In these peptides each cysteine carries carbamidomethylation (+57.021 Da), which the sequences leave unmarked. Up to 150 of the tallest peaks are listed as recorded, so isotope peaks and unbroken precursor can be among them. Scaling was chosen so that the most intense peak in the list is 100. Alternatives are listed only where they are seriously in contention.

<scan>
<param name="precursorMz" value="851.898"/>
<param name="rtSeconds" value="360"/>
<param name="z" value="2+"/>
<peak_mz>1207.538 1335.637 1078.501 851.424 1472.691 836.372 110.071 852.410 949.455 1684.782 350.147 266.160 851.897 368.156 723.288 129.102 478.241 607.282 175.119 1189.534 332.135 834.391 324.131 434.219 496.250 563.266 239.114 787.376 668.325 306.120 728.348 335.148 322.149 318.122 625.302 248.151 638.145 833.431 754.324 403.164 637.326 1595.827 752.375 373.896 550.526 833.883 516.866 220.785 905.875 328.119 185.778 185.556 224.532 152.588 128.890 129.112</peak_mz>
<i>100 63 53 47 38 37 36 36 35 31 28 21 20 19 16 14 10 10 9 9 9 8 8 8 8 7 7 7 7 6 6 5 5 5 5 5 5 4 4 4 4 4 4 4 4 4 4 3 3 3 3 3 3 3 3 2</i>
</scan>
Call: ETHKEEILCEVCR
Probability correct: 99%
Modified residues: only the fixed ones
Molecular formula: C69H115N21O25S2
Theoretical neutral mass: 1701.7814 Da
Intensity explained: 72%
Cleavages seen: 12 of 12
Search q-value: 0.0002
Precursor neutral mass: 1701.781 Da
Labelled peaks: imm. H 110.071; imm. R 129.112; y1 175.119; int TH 239.114; int HK 266.160; y2-NH3 318.122; y2 335.148; b3-H2O 350.147; b3 368.156; int LCE 403.164; y3 434.219; b4-H2O 478.241; b4 496.250; y4 563.266; b5-H2O 607.282; b5 625.302; y10++ 668.325; y5 723.288; y11-NH3++ 728.348; b6 754.324; y12++ 787.376; y6 836.372; parent++ 851.897; y7 949.455; y8 1078.501; y9-H2O 1189.534; y9 1207.538; y10 1335.637; y11 1472.691

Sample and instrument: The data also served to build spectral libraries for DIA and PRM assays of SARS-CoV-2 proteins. The digesting enzyme was trypsin. Mass spectrometer used: Orbitrap Fusion Lumos.